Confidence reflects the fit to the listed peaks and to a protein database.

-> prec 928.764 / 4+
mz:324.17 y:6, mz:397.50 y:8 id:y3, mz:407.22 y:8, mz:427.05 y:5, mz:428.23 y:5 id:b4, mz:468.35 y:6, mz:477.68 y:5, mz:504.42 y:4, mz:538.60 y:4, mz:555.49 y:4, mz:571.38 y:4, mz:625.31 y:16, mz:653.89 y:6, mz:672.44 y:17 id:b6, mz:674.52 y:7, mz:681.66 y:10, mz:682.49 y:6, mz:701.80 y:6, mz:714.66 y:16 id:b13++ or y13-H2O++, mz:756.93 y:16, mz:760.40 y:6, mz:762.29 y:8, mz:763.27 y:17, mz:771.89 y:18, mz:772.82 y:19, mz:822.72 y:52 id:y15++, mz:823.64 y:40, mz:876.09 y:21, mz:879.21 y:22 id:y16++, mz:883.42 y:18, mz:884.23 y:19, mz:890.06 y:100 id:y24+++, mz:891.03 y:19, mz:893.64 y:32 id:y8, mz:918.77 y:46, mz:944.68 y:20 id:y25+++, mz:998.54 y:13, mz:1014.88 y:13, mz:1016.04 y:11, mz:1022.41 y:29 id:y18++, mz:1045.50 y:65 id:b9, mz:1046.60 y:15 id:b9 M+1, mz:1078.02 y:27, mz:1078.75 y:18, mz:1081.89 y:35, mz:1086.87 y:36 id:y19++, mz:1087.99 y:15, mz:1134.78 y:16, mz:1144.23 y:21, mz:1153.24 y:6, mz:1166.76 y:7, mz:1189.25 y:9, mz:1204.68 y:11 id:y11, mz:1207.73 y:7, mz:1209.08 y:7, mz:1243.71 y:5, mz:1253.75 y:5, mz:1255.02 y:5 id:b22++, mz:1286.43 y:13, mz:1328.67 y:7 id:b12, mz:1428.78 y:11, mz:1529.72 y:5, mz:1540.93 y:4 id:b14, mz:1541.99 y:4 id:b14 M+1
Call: LAQDPFPLYPGEVLEK[Carbamyl]DITPLQVVLPNTALHLK, 0.90
PTMs: carbamylation on K16 | Elemental formula: C173H275N41O49 | Explained intensity: 43% | Bonds covered: 12 of 32 | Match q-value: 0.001 | From protein: Major vault protein (MVP, Q14764) | Position in protein: 92-124 | Observed mass: 3711.027 Da

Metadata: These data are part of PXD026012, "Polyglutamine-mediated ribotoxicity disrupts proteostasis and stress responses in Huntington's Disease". Species listed for the study: Homo sapiens and Mus musculus. Sample conditions: method: CID, ion trap MS/MS peak list (MaxQuant). Proteins were proteolysed with trypsin. Fragment m/z values are accurate only to about 0.5.